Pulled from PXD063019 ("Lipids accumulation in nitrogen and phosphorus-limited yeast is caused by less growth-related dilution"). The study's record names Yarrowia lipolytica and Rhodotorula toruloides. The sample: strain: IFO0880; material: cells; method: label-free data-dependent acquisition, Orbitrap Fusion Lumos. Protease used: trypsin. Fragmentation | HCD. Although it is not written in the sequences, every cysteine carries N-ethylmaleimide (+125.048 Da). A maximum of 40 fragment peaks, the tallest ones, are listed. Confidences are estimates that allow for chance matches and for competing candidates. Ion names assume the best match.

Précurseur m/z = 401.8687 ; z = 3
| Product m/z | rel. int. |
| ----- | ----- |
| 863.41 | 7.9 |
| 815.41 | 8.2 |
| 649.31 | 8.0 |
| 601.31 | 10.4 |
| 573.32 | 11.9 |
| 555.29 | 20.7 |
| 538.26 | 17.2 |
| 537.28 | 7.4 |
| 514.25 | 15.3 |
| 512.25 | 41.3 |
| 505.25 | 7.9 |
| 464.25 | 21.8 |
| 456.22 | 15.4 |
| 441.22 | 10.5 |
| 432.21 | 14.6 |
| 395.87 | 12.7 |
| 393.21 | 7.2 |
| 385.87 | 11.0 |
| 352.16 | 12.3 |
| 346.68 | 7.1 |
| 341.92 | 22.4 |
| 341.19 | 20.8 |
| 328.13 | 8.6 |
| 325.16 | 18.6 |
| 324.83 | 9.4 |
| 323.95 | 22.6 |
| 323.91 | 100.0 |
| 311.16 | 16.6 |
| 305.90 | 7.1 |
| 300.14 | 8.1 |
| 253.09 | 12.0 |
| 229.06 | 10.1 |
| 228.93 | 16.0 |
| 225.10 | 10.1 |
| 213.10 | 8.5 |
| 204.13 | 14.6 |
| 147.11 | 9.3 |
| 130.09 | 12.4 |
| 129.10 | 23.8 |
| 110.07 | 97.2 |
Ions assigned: 147.11 y1, 204.13 y2, 341.19 y3, 456.22 y4, 555.29 y5, 346.68 y6 2+, 441.22 b3, 512.25 b4, 649.31 b5, 325.16 b5 2+, 863.41 b7, 432.21 b7 2+, 129.10 y1-H2O, 130.09 y1-NH3, 537.28 y5-H2O, 395.87 parent-H2O 3+, 225.10 int DH-CO, 253.09 int DH, 352.16 int HVD, 110.07 imm(H)
Candidate: CIVAHVDHGK
Confidence in the match: confident, 99%
Alternatives: none
Chemical formula: C52H82N16O15S
Precursor error: -2.0 ppm
Intensity explained: 53%
Backbone bonds with an ion: 7 of 9
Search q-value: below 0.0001
Specificity: one end was not made by the enzyme